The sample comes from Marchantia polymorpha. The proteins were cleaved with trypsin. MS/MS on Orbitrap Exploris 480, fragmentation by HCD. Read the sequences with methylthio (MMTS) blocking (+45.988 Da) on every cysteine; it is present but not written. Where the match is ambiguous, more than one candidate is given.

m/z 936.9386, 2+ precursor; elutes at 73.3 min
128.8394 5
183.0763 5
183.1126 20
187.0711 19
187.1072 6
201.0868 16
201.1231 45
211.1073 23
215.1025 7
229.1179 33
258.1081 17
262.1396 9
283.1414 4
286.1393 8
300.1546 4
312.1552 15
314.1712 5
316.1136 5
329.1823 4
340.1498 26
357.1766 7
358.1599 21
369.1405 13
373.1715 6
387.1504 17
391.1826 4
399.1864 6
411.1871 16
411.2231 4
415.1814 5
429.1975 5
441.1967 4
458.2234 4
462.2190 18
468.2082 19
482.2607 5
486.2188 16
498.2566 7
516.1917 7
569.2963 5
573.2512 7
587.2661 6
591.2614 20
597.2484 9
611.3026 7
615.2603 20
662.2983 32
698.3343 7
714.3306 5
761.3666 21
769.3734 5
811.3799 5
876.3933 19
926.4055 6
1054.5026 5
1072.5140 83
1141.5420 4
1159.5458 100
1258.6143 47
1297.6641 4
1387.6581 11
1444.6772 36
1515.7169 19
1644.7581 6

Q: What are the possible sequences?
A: EVEAGEVSPVDVAEAEDK
Assignment confidence: 0.99

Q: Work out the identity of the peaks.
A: y2 at 262.1396 | y3 at 391.1826 | y4 at 462.2190 | y5 at 591.2614 | y6 at 662.2983 | y7 at 761.3666 | y8 at 876.3933 | y10 at 1072.5140 | y11 at 1159.5458 | y12 at 1258.6143 | y13 at 1387.6581 | y14 at 1444.6772 | y15 at 1515.7169 | y16 at 1644.7581 | b2 at 229.1179 | b3 at 358.1599 | b4 at 429.1975 | b5 at 486.2188 | b6 at 615.2603 | b7 at 714.3306 | y3-H2O at 373.1715 | y5-H2O at 573.2512 | y10-H2O at 1054.5026 | y11-H2O at 1141.5420 | b2-H2O at 211.1073 | b3-H2O at 340.1498 | b4-H2O at 411.1871 | b5-H2O at 468.2082 | b6-H2O at 597.2484 | a2 at 201.1231 | a5 at 458.2234 | a6 at 587.2661 | internal EA-H2O at 183.0763 | internal GE at 187.0711 | internal VS at 187.1072 | internal EA at 201.0868 | internal VD at 215.1025 | internal EAG at 258.1081 | internal GEV at 286.1393 | internal VEA at 300.1546 | internal PVD at 312.1552 | internal VDV at 314.1712 | internal AED at 316.1136 | internal VEAG at 357.1766 | internal EAGE at 387.1504 | internal SPVD at 399.1864 | internal PVDV at 411.2231 | internal DVAE at 415.1814 | internal PVDVA at 482.2607 | internal PVDVAE at 611.3026

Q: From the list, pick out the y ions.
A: y2, y3, y4, y5, y6, y7, y8, y10, y11, y12, y13, y14, y15 and y16.

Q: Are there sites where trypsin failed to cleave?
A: No, none.

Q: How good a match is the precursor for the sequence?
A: Calculated m/z: 936.9391; error: -0.5 ppm.